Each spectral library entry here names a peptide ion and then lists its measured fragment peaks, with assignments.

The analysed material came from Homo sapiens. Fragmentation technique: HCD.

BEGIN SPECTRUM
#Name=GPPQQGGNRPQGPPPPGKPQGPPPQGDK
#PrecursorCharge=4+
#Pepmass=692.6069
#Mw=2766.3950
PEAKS
m/z 115.087, intensità 7
m/z 127.087, intensità 100 (a2+)
m/z 129.102, intensità 10 (y1-H2O+)
m/z 147.113, intensità 4 (y1+)
m/z 155.082, intensità 56 (b2+)
m/z 198.124, intensità 8 (int PQ-CO)
m/z 226.119, intensità 30 (int PQ)
m/z 252.134, intensità 7 (b3+)
m/z 269.161, intensità 7
m/z 283.141, intensità 6 (int PQG)
m/z 319.162, intensità 6 (y3+)
m/z 323.172, intensità 4 (int PPQ)
m/z 354.179, intensità 6 (int PQQ)
m/z 380.193, intensità 10 (b4+)
m/z 380.230, intensità 11 (int PPGK)
m/z 477.279, intensità 7 (int PPPGK)
m/z 502.244, intensità 5 (y10-NH3++)
m/z 508.252, intensità 8 (b5+)
m/z 510.759, intensità 39 (y10++)
m/z 544.273, intensità 6 (y5+)
m/z 550.767, intensità 6 (b11-NH3++)
m/z 559.279, intensità 12 (b11++)
m/z 587.788, intensità 6 (b12++)
m/z 607.803, intensità 9
m/z 641.326, intensità 9 (y6+)
m/z 647.815, intensità 4
m/z 649.830, intensità 7
m/z 650.082, intensità 6
m/z 654.087, intensità 8 (y26++++)
m/z 654.337, intensità 14 (y26++++ M+1)
m/z 656.331, intensità 4
m/z 678.351, intensità 13 (y27++++)
m/z 678.602, intensità 20 (y27++++ M+1)
m/z 685.350, intensità 4
m/z 688.599, intensità 5
m/z 700.370, intensità 12 (y14++)
m/z 735.049, intensità 6 (y22+++)
m/z 738.376, intensità 19 (y7+)
m/z 748.896, intensità 12 (y15++)
m/z 754.058, intensità 29 (y23+++)
m/z 791.070, intensità 10
m/z 795.398, intensità 25 (y8+)
m/z 825.934, intensità 5 (y17++)
m/z 833.427, intensità 5
m/z 833.756, intensità 18
m/z 839.427, intensità 10 (y25+++)
m/z 845.941, intensità 5
m/z 860.104, intensità 9
m/z 866.107, intensità 14
m/z 871.781, intensità 76 (y26+++)
m/z 892.438, intensità 5 (b9+)
m/z 906.429, intensità 7 (y9-NH3+)
m/z 938.487, intensità 5 (y19++)
m/z 1020.509, intensità 56 (y10+)
m/z 1117.552, intensità 6 (b11+)
m/z 1130.584, intensità 12 (y23++)
m/z 1186.101, intensità 8 (y24-NH3++)
m/z 1194.605, intensità 12 (y24++)
m/z 1240.651, intensità 7
m/z 1302.680, intensità 16 (y13+)
m/z 1368.707, intensità 5
m/z 1399.736, intensità 15 (y14+)
m/z 1496.779, intensità 10 (y15+)
m/z 1593.819, intensità 5
END SPECTRUM
Confidence in the match: very high, 99%